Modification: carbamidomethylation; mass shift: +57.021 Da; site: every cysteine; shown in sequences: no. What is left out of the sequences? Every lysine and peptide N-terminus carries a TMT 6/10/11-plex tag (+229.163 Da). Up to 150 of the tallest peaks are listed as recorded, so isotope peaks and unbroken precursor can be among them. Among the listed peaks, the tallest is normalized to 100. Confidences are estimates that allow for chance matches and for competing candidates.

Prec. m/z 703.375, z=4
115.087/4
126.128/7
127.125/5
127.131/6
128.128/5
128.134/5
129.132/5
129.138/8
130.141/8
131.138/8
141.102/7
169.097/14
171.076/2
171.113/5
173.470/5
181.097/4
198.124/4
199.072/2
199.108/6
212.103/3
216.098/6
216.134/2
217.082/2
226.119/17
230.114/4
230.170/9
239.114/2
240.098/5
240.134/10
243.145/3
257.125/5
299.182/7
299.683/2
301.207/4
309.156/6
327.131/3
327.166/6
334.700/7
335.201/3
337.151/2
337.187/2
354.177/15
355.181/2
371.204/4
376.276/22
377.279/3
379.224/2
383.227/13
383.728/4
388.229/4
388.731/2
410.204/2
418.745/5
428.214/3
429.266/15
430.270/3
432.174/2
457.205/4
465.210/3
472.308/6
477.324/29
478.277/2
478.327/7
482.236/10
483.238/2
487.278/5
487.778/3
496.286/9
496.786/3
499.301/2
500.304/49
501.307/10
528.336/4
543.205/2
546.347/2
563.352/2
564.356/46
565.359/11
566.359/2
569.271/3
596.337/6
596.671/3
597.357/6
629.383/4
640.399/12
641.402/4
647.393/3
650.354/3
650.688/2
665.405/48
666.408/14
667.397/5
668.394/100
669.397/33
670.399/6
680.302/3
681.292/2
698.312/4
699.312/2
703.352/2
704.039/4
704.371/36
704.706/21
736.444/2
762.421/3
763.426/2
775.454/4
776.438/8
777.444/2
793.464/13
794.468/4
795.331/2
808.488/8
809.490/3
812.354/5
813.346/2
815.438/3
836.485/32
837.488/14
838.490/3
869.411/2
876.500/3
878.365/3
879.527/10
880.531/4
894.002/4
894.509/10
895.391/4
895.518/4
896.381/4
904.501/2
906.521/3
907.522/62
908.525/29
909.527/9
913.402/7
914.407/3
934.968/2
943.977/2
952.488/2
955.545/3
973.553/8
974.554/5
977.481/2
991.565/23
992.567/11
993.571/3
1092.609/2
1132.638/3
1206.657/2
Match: AQAPAPAAPQQQSENTPTQTSTK - 0.99
Chemical formula: C113[13C]8H198N32[15N]2O42
Matched intensity: 80%
Bond coverage: 17 of 22
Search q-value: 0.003
Measured neutral mass: 2809.471 Da
Specificity: one end was not made by the enzyme
Matched peaks:
| m/z | ion |
|---|---|
| 376.276 | y1 |
| 477.324 | y2 |
| 564.356 | y3 |
| 665.405 | y4 |
| 793.464 | y5 |
| 894.509 | y6 |
| 991.565 | y7 |
| 496.286 | y7^2+ |
| 1092.609 | y8 |
| 1206.657 | y9 |
| 952.488 | y15^2+ |
| 301.207 | b1 |
| 429.266 | b2 |
| 500.304 | b3 |
| 597.357 | b4 |
| 668.394 | b5 |
| 836.485 | b7 |
| 907.522 | b8 |
| 1132.638 | b10 |
| 546.347 | y3-H2O |
| 647.393 | y4-H2O |
| 775.454 | y5-H2O |
| 776.438 | y5-NH3 |
| 388.229 | y5-H2O^2+ |
| 876.500 | y6-H2O |
| 973.553 | y7-H2O |
| 487.278 | y7-H2O^2+ |
| 943.977 | y15-NH3^2+ |
| 472.308 | a3 |
| 640.399 | a5 |
| 808.488 | a7 |
| 879.527 | a8 |
| 141.102 | internal AP-CO |
| 169.097 | internal AP |
| 171.113 | internal TP-CO |
| 181.097 | internal TP-H2O |
| 198.124 | internal PQ-CO |
| 199.072 | internal SE-H2O |
| 199.108 | internal TP |
| 212.103 | internal TQ-H2O |
| 216.098 | internal QS |
| 217.082 | internal SE |
| 226.119 | internal PQ |
| 230.114 | internal TQ |
| 240.134 | internal APA |
| 257.125 | internal QQ |
| 309.156 | internal PTQ-H2O |
| 327.166 | internal PTQ |
| 337.187 | internal APAP |
| 354.177 | internal PQQ |
| 428.214 | internal TPTQ |
| 432.174 | internal SENT |
| 482.236 | internal PQQQ |
| 569.271 | internal PQQQS |
| 698.312 | internal PQQQSE |
| 230.170 | tag ion |
| 126.128 | reporter ion |
| 127.125 | reporter ion |
| 127.131 | reporter ion |
| 128.128 | reporter ion |
| 128.134 | reporter ion |
| 129.132 | reporter ion |
| 129.138 | reporter ion |
| 130.141 | reporter ion |
| 131.138 | reporter ion |
| 355.181 | internal PQQ isotope |
| 377.279 | y1 isotope |
| 388.731 | y5-H2O^2+ isotope |
| 430.270 | b2 isotope |
| 478.327 | y2 isotope |
| 483.238 | internal PQQQ isotope |
| 487.778 | y7-H2O^2+ isotope |
| 496.786 | y7^2+ isotope |
| 501.307 | b3 isotope |
| 565.359 | y3 isotope |
| 566.359 | y3 2nd isotope |
| 641.402 | a5 isotope |
| 666.408 | y4 isotope |
| 669.397 | b5 isotope |
| 670.399 | b5 2nd isotope |
| 699.312 | internal PQQQSE isotope |
| 777.444 | y5-NH3 isotope |
| 794.468 | y5 isotope |
| 809.490 | a7 isotope |
| 837.488 | b7 isotope |
| 838.490 | b7 2nd isotope |
| 880.531 | a8 isotope |
| 895.518 | y6 isotope |
| 908.525 | b8 isotope |
| 909.527 | b8 2nd isotope |
| 974.554 | y7-H2O isotope |
| 992.567 | y7 isotope |
| 993.571 | y7 2nd isotope |

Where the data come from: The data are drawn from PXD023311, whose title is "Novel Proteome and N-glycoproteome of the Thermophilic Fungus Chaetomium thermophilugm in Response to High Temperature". The sample material stems from Thermochaetoides thermophila. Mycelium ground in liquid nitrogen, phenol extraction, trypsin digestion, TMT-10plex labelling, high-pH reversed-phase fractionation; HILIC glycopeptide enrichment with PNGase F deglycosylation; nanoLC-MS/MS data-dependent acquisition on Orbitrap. Experimental condition: strain: CGMCC 3.17990; material: mycelium; medium: CCM medium; time: 3 days growth; temperature: 30, 50 and 55 °C mixed in one TMT set; fraction: 1. Proteins were digested with trypsin. MS/MS on Q Exactive Plus, fragmentation by HCD.